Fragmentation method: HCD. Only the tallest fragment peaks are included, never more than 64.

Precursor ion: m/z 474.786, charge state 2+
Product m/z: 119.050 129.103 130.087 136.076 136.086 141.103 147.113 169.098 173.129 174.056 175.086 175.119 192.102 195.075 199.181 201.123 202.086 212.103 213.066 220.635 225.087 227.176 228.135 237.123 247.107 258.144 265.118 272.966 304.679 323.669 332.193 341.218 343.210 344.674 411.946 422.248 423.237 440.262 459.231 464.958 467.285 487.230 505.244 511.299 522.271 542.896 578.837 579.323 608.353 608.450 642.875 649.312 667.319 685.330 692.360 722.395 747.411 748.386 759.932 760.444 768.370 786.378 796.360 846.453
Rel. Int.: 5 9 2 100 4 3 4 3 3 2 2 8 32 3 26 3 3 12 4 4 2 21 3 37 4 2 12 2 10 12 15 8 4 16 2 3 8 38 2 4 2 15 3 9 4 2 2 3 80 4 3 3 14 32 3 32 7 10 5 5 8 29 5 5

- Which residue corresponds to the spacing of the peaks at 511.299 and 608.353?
  Difference 97.054, in line with proline (P) (residue mass 97.053).

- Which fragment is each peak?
  175.119 y1 +R, 343.210 y3 +PA, 440.262 y4 +P, 220.635 y4 2+, 511.299 y5 +A, 608.353 y6 +P, 304.679 y6 2+, 722.395 y7 +N, 227.176 b2 +LL, 341.218 b3 +N, 422.248 y4-H2O, 423.237 y4-NH3, 199.181 a2

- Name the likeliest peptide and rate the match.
  1. LLNPAPPAR (confidence 99%)